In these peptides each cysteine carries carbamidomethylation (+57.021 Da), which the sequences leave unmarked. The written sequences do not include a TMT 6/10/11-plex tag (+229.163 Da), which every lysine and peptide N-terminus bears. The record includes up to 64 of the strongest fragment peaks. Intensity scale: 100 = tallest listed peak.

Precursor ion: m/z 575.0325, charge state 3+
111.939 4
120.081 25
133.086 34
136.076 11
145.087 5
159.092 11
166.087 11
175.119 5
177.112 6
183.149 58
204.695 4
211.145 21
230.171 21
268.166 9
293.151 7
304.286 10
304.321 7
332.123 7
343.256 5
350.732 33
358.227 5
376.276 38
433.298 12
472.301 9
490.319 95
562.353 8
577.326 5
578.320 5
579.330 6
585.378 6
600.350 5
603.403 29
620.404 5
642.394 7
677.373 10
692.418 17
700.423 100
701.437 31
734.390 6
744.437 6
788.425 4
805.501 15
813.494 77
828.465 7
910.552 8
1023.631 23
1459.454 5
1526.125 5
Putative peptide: IEIDIPLPLGGK
Estimated probability: 99%
Formula: C75[13C]8H141N15[15N]2O21
Precursor mass error: +3.5 ppm
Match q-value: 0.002
From protein: Apolipoprotein B-100 (Apob, Q7TMA5)
Protein positions: 1262-1273
Order taken from the database: D4-I5
Fragment ions: 230.171: tag ion, 268.166: int(PLG), 343.256: b_1, 350.732: y_5++, 376.276: y_1, 433.298: y_2, 472.301: b_2, 490.319: y_3, 585.378: b_3, 603.403: y_4, 813.494: b_5, 910.552: b_6, 1023.631: b_7

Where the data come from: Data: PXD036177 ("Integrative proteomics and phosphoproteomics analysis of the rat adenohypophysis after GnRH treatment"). This sample is of Rattus norvegicus origin. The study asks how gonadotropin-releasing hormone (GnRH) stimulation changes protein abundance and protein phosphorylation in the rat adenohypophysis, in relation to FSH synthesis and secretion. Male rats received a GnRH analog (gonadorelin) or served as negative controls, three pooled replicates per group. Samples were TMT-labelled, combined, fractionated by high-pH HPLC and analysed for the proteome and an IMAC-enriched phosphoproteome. enzyme=trypsin. The fragmentation method was HCD, and the measurements were made on Q Exactive HF.